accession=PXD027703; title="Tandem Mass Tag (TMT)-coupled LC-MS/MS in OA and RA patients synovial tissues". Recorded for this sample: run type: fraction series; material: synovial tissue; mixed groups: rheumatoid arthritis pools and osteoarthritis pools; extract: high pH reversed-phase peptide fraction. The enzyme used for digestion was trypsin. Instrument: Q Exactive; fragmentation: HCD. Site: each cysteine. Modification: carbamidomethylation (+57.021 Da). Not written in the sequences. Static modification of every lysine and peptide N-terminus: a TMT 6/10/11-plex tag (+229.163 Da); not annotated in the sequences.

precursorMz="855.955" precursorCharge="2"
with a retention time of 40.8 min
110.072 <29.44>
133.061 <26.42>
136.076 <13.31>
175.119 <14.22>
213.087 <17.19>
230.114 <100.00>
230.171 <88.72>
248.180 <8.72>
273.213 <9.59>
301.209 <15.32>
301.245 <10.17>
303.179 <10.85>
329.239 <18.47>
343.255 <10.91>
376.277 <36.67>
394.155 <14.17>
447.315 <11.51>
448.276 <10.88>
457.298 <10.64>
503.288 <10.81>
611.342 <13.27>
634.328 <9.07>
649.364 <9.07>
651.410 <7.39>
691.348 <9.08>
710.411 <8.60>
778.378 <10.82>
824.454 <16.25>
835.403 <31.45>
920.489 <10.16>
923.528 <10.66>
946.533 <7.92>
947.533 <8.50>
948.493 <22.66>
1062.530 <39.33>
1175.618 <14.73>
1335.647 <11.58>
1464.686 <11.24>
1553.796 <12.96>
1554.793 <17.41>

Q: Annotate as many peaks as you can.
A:
y1 +R	175.119
y2 +Q	303.179
b1 +A	301.209
b2 +F	448.276
b3 +Y	611.342
b4 +V	710.411
b5 +N	824.454
b6 +V	923.528
a1	273.213
imm(Y)	136.076
intact tag	230.171

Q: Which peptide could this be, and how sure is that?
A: AFYVNVLNEEQR
ID confidence: high, 99%

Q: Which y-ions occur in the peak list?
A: y1 and y2.

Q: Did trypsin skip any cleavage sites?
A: There are none.

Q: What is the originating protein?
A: Catalase (CAT, P04040), residues 445 to 456.